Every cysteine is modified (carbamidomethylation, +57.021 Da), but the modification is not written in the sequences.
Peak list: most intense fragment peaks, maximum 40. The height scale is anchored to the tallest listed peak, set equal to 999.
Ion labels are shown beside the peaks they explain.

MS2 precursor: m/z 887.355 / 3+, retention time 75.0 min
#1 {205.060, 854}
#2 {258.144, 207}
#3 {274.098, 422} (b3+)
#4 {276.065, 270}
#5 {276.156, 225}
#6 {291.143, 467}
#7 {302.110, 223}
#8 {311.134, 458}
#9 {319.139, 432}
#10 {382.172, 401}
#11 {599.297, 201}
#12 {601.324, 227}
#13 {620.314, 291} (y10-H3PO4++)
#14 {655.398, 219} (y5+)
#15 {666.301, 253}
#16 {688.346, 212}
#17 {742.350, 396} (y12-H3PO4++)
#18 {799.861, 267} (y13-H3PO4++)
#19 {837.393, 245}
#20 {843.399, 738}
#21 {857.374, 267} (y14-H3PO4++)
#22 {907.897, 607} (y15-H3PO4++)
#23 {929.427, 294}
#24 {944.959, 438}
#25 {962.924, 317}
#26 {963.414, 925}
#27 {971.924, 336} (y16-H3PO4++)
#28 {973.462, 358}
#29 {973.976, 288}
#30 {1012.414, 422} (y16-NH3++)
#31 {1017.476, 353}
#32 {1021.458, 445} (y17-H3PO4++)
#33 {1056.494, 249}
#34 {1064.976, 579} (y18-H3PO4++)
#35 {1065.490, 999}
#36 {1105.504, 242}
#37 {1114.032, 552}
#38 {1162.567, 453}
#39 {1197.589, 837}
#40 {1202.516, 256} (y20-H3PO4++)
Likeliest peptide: SADCSVQTDDEDS(ph)AEWEQPVRR
Confidence: 99%
PTMs: phosphorylation on S13; Molecular formula: C103H159N32O47PS; Calculated monoisotopic mass: 2659.0494 Da; Share of listed intensity explained: 28%; Bonds covered: 2 of 21; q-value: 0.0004; Measured neutral mass: 2659.043 Da

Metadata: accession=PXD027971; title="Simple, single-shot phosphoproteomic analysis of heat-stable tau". Organisms in this study: Macaca mulatta and Rattus norvegicus. Experimental condition: material: dorsolateral prefrontal cortex; time: 7 years of age; age group: young; extract: heat-stable fraction, TiO2 phosphopeptide enrichment. Protein cleavage by trypsin. MS used: Q Exactive.